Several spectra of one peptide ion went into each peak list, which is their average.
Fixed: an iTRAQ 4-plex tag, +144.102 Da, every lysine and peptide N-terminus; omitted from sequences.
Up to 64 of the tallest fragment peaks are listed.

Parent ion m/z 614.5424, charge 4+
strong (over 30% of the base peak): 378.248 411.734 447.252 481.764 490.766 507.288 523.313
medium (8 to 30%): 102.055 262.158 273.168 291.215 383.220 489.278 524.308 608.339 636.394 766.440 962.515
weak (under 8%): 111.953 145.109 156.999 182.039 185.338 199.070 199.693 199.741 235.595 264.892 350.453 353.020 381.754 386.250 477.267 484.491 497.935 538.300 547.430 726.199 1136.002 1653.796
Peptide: QLHIEGAS(+79.97)LELSDDDTESK
Estimated confidence: moderate, 75%
Not ruled out: QLHIEGASLELS(+79.97)DDDTESK - very weak, 25%
Too few site-determining ions to place the modification firmly.
Source protein: Myosin-10 (Myh10, Q61879) | Location: 1945-1963 | Protein's organism: Mus musculus
What each peak is, assuming the first: 378.25 y2+, 481.76 b8-H3PO4++, 411.73 b6++, 523.31 b3+, 507.29 y3+, 447.25 b7++, 291.22 y1+, 262.16 b3++, 608.34 y4+, 102.06 imm E, 489.28 y3-H2O+, 383.22 b5++, 524.31 b3+ isotope, 962.52 b8-H3PO4+, 273.17 b1+, 636.39 b4+, 538.30 b9-H3PO4++, 386.25 b2+, 145.11 intact tag

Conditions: The origin of the sample is Mus musculus. Tandem mass spectra were obtained by HCD.